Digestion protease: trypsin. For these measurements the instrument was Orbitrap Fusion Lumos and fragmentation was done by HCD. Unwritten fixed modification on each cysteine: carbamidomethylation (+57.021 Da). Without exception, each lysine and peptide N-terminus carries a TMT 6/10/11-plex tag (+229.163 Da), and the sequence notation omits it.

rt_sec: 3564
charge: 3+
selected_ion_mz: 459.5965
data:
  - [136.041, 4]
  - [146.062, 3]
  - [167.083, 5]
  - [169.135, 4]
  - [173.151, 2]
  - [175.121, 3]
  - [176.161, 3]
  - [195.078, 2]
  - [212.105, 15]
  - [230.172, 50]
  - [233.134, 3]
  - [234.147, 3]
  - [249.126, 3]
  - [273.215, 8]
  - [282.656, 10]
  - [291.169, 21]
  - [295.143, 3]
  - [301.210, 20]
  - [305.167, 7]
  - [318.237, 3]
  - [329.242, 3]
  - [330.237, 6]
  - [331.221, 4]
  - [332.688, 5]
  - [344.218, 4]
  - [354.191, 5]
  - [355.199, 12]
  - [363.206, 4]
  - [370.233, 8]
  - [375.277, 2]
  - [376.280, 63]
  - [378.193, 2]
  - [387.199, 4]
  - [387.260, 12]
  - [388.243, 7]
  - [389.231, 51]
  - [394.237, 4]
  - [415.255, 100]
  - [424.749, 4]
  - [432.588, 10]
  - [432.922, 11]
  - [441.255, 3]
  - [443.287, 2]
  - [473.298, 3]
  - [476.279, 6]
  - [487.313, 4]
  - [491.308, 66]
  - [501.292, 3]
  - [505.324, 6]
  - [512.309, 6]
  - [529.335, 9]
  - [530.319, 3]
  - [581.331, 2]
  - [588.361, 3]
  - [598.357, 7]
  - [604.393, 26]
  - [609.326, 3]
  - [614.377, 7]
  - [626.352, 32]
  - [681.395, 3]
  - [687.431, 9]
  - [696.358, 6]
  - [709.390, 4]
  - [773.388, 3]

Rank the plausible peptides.
ANPNM[+15.9949]LDK
Conf.: 0.99

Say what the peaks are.
212.105 NP internal | 230.172 whole tag | 273.215 a1 | 301.210 b1 | 376.280 y1 | 387.260 a2 | 415.255 b2 | 473.298 y2-H2O | 491.308 y2 | 512.309 b3 | 598.357 a4 | 604.393 y3 | 609.326 b4-NH3 | 626.352 b4 | 687.431 y4-CH4SO | 709.390 b5-CH4SO | 773.388 b5